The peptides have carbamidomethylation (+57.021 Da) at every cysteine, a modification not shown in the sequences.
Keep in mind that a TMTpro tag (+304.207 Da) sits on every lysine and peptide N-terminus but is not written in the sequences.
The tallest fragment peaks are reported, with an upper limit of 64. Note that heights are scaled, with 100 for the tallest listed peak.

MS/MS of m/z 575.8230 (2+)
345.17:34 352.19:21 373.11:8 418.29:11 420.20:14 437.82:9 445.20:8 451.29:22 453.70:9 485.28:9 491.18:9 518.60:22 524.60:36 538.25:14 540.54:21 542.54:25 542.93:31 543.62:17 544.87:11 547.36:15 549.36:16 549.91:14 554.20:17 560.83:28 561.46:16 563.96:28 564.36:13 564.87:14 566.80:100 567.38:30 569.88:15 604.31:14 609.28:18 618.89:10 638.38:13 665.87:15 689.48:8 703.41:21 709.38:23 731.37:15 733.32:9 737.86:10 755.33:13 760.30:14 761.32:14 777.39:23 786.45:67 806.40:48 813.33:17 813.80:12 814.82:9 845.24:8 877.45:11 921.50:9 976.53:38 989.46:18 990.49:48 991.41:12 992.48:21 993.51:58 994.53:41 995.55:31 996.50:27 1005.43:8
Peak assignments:
y(3)	345.17
b(1)	420.20
precursor-18^2	566.80
y(7)	731.37
b(5)	806.40
b(6)	877.45
b(7)	976.53
Match: DTVADAVR
Estimated probability: 55%

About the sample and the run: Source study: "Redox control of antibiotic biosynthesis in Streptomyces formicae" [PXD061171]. Taxonomy: Streptomyces formicae. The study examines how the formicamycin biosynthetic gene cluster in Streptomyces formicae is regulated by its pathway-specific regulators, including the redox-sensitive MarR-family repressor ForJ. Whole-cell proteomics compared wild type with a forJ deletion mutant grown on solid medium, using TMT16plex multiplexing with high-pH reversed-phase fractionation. Conditions of this sample: material: whole-cell biomass; medium: SFM agar; time: 5 days growth. Enzymatic digestion was performed using trypsin. MS instrument: Orbitrap Eclipse | fragmentation: CID. The fragment scans are low resolution (about ±0.5 m/z).